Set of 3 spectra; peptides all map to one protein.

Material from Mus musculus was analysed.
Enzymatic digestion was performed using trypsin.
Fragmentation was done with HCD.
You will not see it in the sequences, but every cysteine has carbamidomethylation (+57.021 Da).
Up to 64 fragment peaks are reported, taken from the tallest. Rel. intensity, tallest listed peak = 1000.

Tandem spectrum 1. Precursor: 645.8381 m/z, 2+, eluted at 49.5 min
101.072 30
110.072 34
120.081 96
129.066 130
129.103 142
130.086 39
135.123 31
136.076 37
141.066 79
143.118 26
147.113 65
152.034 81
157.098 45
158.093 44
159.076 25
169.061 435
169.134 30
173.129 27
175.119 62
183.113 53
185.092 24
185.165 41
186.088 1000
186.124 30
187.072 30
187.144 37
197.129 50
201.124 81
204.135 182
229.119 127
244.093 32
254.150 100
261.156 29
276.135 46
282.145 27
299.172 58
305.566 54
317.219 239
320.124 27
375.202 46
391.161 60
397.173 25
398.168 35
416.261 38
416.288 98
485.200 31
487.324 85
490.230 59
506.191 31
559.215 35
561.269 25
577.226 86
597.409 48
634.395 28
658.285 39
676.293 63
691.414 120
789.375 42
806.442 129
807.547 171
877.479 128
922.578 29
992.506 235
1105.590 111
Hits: {"GQIDADGFAVLGK": "99%"}
Peak identities: y1 147.113, y2 204.135, y3 317.219, y4 416.288, y5 487.324, y6 634.395, y7 691.414, y8 806.442, y9 877.479, y10 992.506, y11 1105.590, b2 186.088, b3 299.172, y1-H2O 129.103, y1-NH3 130.086, y2-H2O 186.124, b2-NH3 169.061, b3-NH3 282.145, b4-NH3 397.173, a2 158.093, internal DA-CO 159.076, internal DA 187.072, internal ID-CO 201.124, internal ID 229.119, internal ADG 244.093, internal GFA 276.135, internal DGF 320.124, internal GFAV 375.202, internal ADGF 391.161, imm. Q 101.072, imm. F 120.081

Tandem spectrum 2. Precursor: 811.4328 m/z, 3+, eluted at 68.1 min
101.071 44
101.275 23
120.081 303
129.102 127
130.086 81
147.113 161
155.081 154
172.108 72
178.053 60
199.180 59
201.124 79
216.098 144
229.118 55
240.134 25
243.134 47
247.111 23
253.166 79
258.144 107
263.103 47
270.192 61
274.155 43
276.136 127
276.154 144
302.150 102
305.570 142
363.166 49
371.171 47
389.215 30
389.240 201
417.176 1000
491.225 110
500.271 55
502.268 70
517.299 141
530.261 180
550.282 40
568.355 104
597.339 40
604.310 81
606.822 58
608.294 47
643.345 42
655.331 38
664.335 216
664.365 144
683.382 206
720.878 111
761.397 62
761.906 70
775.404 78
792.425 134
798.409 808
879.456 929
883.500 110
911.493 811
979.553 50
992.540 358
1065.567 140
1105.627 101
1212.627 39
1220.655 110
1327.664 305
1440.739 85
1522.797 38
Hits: {"IRIGQDDLPGFDLISQFQIEK": "99%"}
Peak identities: y1 147.113, y2 276.154, y3 389.240, y4 517.299, y5 664.365, y6 792.425, y7 879.456, y8 992.540, y9 1105.627, y10 1220.655, y13^2 761.397, b2 270.192, b5 568.355, b6 683.382, b7 798.409, b8 911.493, b10 1065.567, b11 1212.627, b11^2 606.822, b12 1327.664, b12^2 664.335, b13 1440.739, b13^2 720.878, y1-H2O 129.102, y1-NH3 130.086, y2-H2O 258.144, y4-NH3 500.271, y6-NH3 775.404, b2-NH3 253.166, b12-H2O^2 655.331, a8 883.500, internal PG 155.081, internal IS 201.124, internal SQ 216.098, internal DL 229.118, internal IE 243.134, internal FD 263.103, internal QF 276.136, internal PGF 302.150, internal SQF 363.166, internal FQI 389.215, internal PGFD 417.176, internal SQFQ 491.225, internal PGFDL 530.261, internal PGFDLI 643.345, imm. Q 101.071, imm. F 120.081

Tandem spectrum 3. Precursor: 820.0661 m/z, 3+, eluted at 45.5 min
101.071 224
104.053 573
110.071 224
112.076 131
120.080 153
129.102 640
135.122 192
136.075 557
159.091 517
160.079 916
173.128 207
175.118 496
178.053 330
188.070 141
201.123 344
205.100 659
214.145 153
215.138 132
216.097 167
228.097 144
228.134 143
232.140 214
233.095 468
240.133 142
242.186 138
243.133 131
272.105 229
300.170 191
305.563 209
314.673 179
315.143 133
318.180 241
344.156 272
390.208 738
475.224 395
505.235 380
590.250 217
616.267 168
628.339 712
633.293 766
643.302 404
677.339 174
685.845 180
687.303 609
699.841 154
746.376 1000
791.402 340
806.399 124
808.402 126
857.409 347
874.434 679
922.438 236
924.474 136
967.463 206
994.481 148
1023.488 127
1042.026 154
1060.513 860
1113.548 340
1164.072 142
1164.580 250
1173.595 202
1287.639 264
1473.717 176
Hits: {"MTGSTLEKHWNIWQIQDSAGR": "99%"}
Peak identities: y1 175.118, y2 232.140, y4 390.208, y5 505.235, y6 633.293, y7 746.376, y8 874.434, y9 1060.513, y10 1173.595, y11 1287.639, y12 1473.717, y19^2 1113.548, y20^2 1164.072, b2 233.095, b11^2 643.302, b12^2 699.841, y6-NH3 616.267, y8-NH3 857.409, b3-H2O 272.105, b9-H2O 967.463, a2 205.100, internal TL 215.138, internal SAG 216.097, internal NI 228.134, internal LE 243.133, internal IW 300.170, internal WQ 315.143, imm. Q 101.071, imm. M 104.053, imm. H 110.071, imm. W 159.091, y20^2+i 1164.580

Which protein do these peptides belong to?
Collagen alpha-1(IX) chain (Col9a1, Q05722).

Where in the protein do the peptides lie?
IRIGQDDLPGFDLISQFQIEK (47-67), MTGSTLEKHWNIWQIQDSAGR (119-139), GQIDADGFAVLGK (210-222).

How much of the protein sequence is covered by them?
6% of the protein: 55 of 921 residues.